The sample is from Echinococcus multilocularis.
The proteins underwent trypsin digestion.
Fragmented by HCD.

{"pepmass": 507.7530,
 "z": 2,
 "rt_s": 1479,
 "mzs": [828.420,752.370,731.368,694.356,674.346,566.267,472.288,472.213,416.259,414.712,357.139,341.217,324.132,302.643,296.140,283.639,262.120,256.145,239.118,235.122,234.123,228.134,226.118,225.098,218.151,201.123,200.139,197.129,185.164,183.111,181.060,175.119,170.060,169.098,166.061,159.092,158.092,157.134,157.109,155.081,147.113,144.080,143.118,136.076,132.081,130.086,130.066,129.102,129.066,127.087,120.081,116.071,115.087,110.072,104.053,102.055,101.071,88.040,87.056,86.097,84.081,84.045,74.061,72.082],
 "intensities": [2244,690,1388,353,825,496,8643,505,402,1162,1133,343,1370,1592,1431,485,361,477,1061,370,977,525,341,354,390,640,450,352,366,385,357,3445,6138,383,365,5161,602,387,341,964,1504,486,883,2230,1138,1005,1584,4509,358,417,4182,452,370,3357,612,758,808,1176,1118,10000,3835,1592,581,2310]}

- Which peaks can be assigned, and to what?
  L/I immonium = 86.097 | D immonium = 88.040 | y1-H2O = 157.109 | y1-NH3 = 158.092 | W immonium = 159.092 | y1 = 175.119 | y4-NH3 2+ = 228.134 | a2 = 256.145 | PGSD internal = 357.139 | y8 2+ = 414.712 | y4 = 472.288 | y6 = 674.346 | y7 = 731.368 | y8 = 828.420

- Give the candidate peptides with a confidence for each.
  WPGSDPSLR (confidence 99%)